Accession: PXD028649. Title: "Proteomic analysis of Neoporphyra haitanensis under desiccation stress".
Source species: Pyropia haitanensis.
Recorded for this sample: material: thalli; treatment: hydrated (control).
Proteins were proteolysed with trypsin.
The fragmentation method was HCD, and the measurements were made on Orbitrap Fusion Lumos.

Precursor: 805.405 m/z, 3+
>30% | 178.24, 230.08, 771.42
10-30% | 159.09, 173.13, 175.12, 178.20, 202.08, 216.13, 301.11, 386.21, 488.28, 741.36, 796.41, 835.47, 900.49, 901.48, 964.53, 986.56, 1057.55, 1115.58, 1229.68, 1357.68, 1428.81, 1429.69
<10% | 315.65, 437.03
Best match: NDAWEELKAELESKPWIAER (90%)
Chemical formula: C108H164N28O35
Monoisotopic mass: 2413.1914 Da
Share of listed intensity explained: 59%
Cleavages seen: 9 of 19
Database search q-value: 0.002
Measured neutral mass: 2413.193 Da
Order not shown by the fragments: N1-D2, L7-L11, S13-K14, P15-W16, I17-E19
Labelled peaks: 159.09 is imm W | 175.12 is y1 | 202.08 is a2 | 216.13 is int. SK | 230.08 is b2 | 301.11 is b3 | 386.21 is y6²⁺ | 488.28 is y4 | 771.42 is y6 | 835.47 is y14²⁺ | 964.53 is y16²⁺ | 986.56 is y8 | 1057.55 is y17²⁺ | 1115.58 is y9